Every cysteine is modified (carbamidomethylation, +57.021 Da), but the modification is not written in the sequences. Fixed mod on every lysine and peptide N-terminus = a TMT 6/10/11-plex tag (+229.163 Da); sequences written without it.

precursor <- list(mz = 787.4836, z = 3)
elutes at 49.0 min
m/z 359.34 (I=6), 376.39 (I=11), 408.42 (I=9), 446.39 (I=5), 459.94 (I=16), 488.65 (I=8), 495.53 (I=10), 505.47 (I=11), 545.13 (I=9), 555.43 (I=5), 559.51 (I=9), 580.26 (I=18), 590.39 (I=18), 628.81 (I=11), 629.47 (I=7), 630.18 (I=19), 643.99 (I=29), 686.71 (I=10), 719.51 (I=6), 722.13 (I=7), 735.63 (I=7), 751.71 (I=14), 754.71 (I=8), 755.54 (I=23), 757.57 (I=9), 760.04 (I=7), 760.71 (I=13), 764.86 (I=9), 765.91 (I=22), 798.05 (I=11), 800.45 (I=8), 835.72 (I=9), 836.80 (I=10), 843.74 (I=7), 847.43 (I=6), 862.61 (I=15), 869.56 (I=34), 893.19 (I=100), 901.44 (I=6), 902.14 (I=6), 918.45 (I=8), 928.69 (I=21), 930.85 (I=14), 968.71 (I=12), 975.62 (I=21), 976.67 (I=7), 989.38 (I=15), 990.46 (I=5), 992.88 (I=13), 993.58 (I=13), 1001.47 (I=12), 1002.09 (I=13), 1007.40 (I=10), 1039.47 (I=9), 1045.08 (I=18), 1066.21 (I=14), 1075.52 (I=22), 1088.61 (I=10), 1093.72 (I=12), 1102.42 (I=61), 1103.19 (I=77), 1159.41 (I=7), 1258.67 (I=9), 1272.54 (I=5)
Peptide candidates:
- ESLCQAALGLILKEK (99%)
Modified residues: only the fixed ones | Chemical formula: C97[13C]12H189N22[15N]3O29S | Calculated monoisotopic mass: 2359.4117 Da | Precursor error: +7.3 ppm | Bond coverage: 13 of 14 | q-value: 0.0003 | Species: Homo sapiens | Measured neutral mass: 2359.429 Da
Fragment assignments:
m/z 359.34 (I=6) n/a, 376.39 (I=11) y1, 408.42 (I=9) n/a, 446.39 (I=5) b2, 459.94 (I=16) n/a, 488.65 (I=8) n/a, 495.53 (I=10) b7²⁺, 505.47 (I=11) y10³⁺ or y2, 545.13 (I=9) n/a, 555.43 (I=5) n/a, 559.51 (I=9) n/a, 580.26 (I=18) b9²⁺, 590.39 (I=18) n/a, 628.81 (I=11) n/a, 629.47 (I=7) n/a, 630.18 (I=19) y7²⁺, 643.99 (I=29) n/a, 686.71 (I=10) y8²⁺, 719.51 (I=6) b4, 722.13 (I=7) y9²⁺, 735.63 (I=7) n/a, 751.71 (I=14) n/a, 754.71 (I=8) n/a, 755.54 (I=23) n/a, 757.57 (I=9) y10²⁺, 760.04 (I=7) n/a, 760.71 (I=13) n/a, 764.86 (I=9) n/a, 765.91 (I=22) n/a, 798.05 (I=11) n/a, 800.45 (I=8) n/a, 835.72 (I=9) n/a, 836.80 (I=10) n/a, 843.74 (I=7) n/a, 847.43 (I=6) b5, 862.61 (I=15) y3, 869.56 (I=34) n/a, 893.19 (I=100) n/a, 901.44 (I=6) n/a, 902.14 (I=6) n/a, 918.45 (I=8) b6, 928.69 (I=21) b13²⁺, 930.85 (I=14) n/a, 968.71 (I=12) n/a, 975.62 (I=21) y4, 976.67 (I=7) y4+i, 989.38 (I=15) b7, 990.46 (I=5) b7+i, 992.88 (I=13) n/a, 993.58 (I=13) n/a, 1001.47 (I=12) n/a, 1002.09 (I=13) y14²⁺, 1007.40 (I=10) n/a, 1039.47 (I=9) n/a, 1045.08 (I=18) n/a, 1066.21 (I=14) n/a, 1075.52 (I=22) n/a, 1088.61 (I=10) y5, 1093.72 (I=12) n/a, 1102.42 (I=61) b8, 1103.19 (I=77) n/a, 1159.41 (I=7) b9, 1258.67 (I=9) y7, 1272.54 (I=5) b10

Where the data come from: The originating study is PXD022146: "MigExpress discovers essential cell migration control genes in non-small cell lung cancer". Sampled organism(s): Homo sapiens. Proteomes of 54 non-small cell lung cancer cell lines, classed by measured migration speed, were profiled to find genes whose expression differs between fast- and slow-migrating cells. Cell lines were multiplexed with TMT10plex together with a pooled reference, and each plex was fractionated before LC-MS. The sample: material: cultured cells (cell lysate); medium: RPMI with 10% FBS. Enzyme: trypsin. The peptide ions were fragmented by CID; the mass spectrometer was Orbitrap Fusion Lumos. Fragment masses are of low resolution, good to about 0.5 m/z.